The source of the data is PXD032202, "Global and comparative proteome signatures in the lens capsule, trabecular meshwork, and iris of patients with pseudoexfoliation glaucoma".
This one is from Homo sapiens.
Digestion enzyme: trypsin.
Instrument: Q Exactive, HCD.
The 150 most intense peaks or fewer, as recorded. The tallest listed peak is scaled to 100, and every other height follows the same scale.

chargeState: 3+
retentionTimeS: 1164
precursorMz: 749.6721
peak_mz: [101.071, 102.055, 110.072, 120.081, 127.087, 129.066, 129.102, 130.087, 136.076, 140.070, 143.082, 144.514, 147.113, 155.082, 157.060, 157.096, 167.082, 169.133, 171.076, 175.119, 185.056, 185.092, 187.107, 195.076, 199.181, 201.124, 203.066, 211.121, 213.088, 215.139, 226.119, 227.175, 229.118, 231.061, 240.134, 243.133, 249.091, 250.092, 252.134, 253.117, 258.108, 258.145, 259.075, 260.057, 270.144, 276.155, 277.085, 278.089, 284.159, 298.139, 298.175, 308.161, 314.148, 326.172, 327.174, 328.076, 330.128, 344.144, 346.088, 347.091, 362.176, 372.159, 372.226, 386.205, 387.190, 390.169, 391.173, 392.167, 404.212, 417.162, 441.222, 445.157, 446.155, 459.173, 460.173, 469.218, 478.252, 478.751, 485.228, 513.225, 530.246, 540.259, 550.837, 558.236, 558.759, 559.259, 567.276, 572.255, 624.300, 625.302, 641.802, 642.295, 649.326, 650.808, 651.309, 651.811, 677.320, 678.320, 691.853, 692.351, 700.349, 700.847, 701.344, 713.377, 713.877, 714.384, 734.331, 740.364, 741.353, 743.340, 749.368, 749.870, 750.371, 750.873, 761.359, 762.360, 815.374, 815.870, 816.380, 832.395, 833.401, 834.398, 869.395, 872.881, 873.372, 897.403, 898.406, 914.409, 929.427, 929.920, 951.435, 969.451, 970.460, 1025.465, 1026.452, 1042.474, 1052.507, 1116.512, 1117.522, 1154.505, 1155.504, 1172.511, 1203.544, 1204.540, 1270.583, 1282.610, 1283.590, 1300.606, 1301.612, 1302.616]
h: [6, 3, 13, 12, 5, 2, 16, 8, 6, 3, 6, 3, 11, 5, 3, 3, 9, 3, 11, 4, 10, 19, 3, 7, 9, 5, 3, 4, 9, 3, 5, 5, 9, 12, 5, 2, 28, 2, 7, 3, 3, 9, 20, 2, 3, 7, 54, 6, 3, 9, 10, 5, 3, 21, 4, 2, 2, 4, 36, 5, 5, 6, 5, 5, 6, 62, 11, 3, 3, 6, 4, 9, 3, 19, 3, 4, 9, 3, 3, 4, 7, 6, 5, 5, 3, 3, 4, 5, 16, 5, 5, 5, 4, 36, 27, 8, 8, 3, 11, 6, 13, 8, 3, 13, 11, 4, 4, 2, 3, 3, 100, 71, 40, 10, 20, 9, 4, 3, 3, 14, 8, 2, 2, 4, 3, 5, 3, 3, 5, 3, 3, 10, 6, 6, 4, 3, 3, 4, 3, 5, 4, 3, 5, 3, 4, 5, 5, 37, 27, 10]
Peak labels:
y1 147.113
y2 276.155
y3 404.212
y4 567.276
y5 624.300
y6 761.359
y7 832.395
y8 969.451
y8²⁺ 485.228
y9 1116.512
y9²⁺ 558.759
y10 1203.544
y11 1300.606
y11²⁺ 650.808
y12²⁺ 700.349
y14²⁺ 815.374
y15²⁺ 872.881
y16²⁺ 929.427
b2 277.085
b3 390.169
y1-H2O 129.102
y1-NH3 130.087
y2-H2O 258.145
y3-H2O 386.205
y3-NH3 387.190
y6-H2O 743.340
y8-H2O 951.435
y11-H2O 1282.610
y11-NH3 1283.590
y11-H2O²⁺ 641.802
y11-NH3²⁺ 642.295
b2-CH4SO 213.088
b2-H2O 259.075
b3-CH4SO 326.172
b3-H2O 372.159
b9-H2O 1026.452
a2 249.091
a3 362.176
internal PS-CO 157.096
internal PS-H2O 167.082
internal PS 185.092
internal II-CO 199.181
internal ID-CO 201.124
internal DD-CO 203.066
internal EI-CO 215.139
internal II 227.175
internal ID 229.118
internal DD 231.061
internal EI 243.133
internal QE 258.108
internal VPS 284.159
internal DDV 330.128
internal IDD 344.144
internal DDD 346.088
internal DDDV 445.157
internal IDDD 459.173
internal PSFH 469.218
internal PSFHA 540.259
internal PSFHAH 677.320
imm. Q 101.071
imm. E 102.055
imm. H 110.072
imm. F 120.081
imm. Y 136.076
a2 isotope 250.092
b2 isotope 278.089
b3-CH4SO isotope 327.174
internal DDD isotope 347.091
b3 isotope 391.173
internal IDDD isotope 460.173
y9²⁺ isotope 559.259
y5 isotope 625.302
y11²⁺ isotope 651.309
y11²⁺ 2nd isotope 651.811
internal PSFHAH isotope 678.320
y12²⁺ isotope 700.847
y12²⁺ 2nd isotope 701.344
y6 isotope 762.360
y14²⁺ isotope 815.870
y7 isotope 833.401
y7 2nd isotope 834.398
y8 isotope 970.460
y9 isotope 1117.522
y10 isotope 1204.540
y11 isotope 1301.612
y11 2nd isotope 1302.616
Candidate: M(+15.99)EIIDDDVPSFHAHGYQEK, probability 99%
PTMs: oxidation on M1; Molecular formula: C98H143N25O34S; Precursor mass error: -0.2 ppm; Explained intensity: 62%; Backbone bonds with an ion: 16 of 18; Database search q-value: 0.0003; Organism: Homo sapiens